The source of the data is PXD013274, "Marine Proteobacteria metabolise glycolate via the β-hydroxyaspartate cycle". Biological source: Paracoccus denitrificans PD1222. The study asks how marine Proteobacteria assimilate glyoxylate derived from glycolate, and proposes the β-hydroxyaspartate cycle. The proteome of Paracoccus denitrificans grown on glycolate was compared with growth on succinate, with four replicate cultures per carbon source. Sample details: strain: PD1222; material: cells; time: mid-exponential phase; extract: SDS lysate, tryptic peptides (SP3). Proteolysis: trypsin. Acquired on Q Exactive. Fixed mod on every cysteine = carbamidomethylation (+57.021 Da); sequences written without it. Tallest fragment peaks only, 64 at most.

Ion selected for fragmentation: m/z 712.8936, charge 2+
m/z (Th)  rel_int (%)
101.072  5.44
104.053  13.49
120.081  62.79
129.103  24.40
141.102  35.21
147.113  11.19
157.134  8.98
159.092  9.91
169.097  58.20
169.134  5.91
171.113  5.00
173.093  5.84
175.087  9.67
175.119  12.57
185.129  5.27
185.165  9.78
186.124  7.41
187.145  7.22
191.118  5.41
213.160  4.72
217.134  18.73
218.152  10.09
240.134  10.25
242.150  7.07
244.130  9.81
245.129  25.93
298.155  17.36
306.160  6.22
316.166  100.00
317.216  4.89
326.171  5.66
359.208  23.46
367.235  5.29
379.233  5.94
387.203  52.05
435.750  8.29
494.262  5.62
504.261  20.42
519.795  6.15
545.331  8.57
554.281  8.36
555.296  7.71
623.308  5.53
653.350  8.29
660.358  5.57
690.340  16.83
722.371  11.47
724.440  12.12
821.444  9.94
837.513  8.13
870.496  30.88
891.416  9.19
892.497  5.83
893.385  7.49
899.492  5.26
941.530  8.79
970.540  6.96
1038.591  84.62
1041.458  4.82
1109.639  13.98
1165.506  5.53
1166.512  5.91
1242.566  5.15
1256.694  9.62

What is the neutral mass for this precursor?
1423.773 Da, calculated as (m/z − 1.00728) × 2.

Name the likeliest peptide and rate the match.
1. APFAPAPIDEVVAK (99%)

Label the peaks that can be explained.
b_3 = 316.166; y_10 = 1038.591; Imm-F = 120.081; b_2 = 169.097; b_4 = 387.203; a_2 = 141.102; y_8 = 870.496; int(PF) = 245.129; y_1-18 = 129.103; a_4 = 359.208; int(PF-28) = 217.134; b_3-18 = 298.155; y_1 = 147.113; int(APA) = 240.134; y_2 = 218.152; y_12 = 1256.694; y_9 = 941.530; y_5 = 545.331; int(PIDEV) = 554.281; y_8^2 = 435.750; int(PIDEVV) = 653.350; b_6 = 555.296; y_10^2 = 519.795; int(PAPI) = 379.233; int(PID) = 326.171; int(PAPID) = 494.262; y_6 = 660.358; int(PAPIDE) = 623.308; int(VA) = 171.113; y_3 = 317.216

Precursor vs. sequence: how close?
The calculated m/z equals 712.8928; accordingly, the error equals +1.1 ppm.

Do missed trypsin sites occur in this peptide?
None were missed.

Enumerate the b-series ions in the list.
b2, b3, b4 and b6.

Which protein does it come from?
Aminotransferase, class V (Pden_1395, A1B1V2), residues 115 to 128.